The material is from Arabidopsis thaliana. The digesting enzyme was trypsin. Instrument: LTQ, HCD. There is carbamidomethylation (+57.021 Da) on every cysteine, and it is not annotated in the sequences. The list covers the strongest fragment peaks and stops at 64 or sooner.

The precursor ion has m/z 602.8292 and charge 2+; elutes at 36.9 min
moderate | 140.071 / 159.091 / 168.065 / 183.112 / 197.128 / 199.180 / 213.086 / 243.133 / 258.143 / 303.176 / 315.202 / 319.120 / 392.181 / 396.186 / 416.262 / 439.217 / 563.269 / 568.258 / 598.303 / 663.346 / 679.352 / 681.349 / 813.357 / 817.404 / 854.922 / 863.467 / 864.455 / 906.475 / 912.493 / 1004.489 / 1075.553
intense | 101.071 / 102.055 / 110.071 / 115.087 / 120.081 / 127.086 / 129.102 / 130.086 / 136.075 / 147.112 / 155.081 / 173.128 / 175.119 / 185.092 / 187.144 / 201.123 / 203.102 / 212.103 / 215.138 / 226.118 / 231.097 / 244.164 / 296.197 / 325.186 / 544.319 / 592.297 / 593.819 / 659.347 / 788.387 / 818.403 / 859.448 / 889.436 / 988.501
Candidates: {"QGLGGLNNYLR": "strong"}
Modified residues: none
Molecular formula: C52H85N17O16
Precursor mass error: +6.5 ppm
Share of listed intensity explained: 17%
Cleavages seen: 3 of 10
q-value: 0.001
Neutral mass: 1203.644 Da
Stretches of unproven order: Q1-L3, G4-L6, N7-L10
Identified fragments:
m/z 101.071: a1
m/z 136.075: imm. Y
m/z 175.119: y1
m/z 396.186: b5-17
m/z 593.819: precursor-18^2
m/z 679.352: y5
m/z 889.436: y8-17
m/z 906.475: y8